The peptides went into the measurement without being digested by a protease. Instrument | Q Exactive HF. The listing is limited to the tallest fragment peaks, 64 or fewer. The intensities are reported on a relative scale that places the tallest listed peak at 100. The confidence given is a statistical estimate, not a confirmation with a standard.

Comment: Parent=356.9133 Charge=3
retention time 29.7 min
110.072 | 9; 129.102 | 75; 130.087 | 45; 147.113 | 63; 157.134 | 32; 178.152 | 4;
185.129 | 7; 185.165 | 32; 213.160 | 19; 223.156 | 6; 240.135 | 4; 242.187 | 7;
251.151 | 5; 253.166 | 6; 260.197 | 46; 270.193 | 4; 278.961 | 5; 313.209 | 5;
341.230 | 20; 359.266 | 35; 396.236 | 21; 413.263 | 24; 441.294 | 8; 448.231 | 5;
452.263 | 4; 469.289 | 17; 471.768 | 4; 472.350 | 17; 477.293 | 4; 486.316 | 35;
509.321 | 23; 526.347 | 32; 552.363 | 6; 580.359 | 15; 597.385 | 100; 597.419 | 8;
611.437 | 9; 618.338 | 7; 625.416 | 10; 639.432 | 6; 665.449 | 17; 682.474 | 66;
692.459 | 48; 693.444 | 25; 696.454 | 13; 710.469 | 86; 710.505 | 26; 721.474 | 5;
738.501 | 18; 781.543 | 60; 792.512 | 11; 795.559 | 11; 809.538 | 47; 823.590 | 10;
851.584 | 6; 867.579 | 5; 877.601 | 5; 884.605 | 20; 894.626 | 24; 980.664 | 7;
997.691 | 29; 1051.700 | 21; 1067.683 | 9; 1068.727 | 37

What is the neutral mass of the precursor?
1067.718 Da, obtained as 3 × (m/z − 1.00728).

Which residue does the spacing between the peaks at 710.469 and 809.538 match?
They sit 99.069 apart, and that matches valine (V) (residue mass 99.068).

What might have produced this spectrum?
ALRQKIVIK
Confidence: 99%

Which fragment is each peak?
{"y1-H2O": 129.102, "y1-NH3": 130.087, "y1": 147.113, "a2": 157.134, "b2": 185.129, "internal-IV-CO": 185.165, "internal-IV": 213.160, "y2-H2O": 242.187, "y2": 260.197, "internal-LR": 270.193, "b3": 341.230, "y3": 359.266, "internal-RQK": 413.263, "a4": 441.294, "b4-NH3": 452.263, "b4": 469.289, "y4": 472.350, "internal-LRQK": 526.347, "b5-NH3": 580.359, "b5": 597.385, "a6": 682.474, "b6-H2O": 692.459, "b6-NH3": 693.444, "b6": 710.469, "a7": 781.543, "b7-NH3": 792.512, "b7": 809.538, "y7-NH3": 867.579, "y7": 884.605, "y8-NH3": 980.664, "y8": 997.691, "p": 1068.727}